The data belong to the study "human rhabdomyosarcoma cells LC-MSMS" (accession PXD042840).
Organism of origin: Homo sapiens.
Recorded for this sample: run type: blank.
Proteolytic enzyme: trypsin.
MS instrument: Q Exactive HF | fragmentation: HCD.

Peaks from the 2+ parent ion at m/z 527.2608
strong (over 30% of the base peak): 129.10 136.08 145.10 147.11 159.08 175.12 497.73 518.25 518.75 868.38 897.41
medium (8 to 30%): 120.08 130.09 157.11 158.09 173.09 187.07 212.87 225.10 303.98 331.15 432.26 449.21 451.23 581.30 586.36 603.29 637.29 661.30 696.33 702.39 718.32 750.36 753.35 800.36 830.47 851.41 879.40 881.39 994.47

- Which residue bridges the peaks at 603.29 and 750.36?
  The interval measures 147.07 and matches phenylalanine (F), residue mass 147.07.

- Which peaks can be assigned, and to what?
  120.08,Imm-F
136.08,Imm-Y
157.11,y1-H2O
158.09,y1-NH3
159.08,int(GE-CO)
175.12,y1
187.07,int(GE)
451.23,y3
518.25,parent-H2O²⁺
518.75,parent-NH3²⁺
603.29,b5
637.29,y5
750.36,b6
800.36,y6
851.41,a7
879.40,b7
897.41,y7

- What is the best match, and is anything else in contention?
  RPYGEFER (confidence 99%)

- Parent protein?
  Transcription elongation factor A protein-like 7 (TCEAL7, Q9BRU2), residues 23 to 30.

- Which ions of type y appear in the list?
  y1, y3, y5, y6 and y7.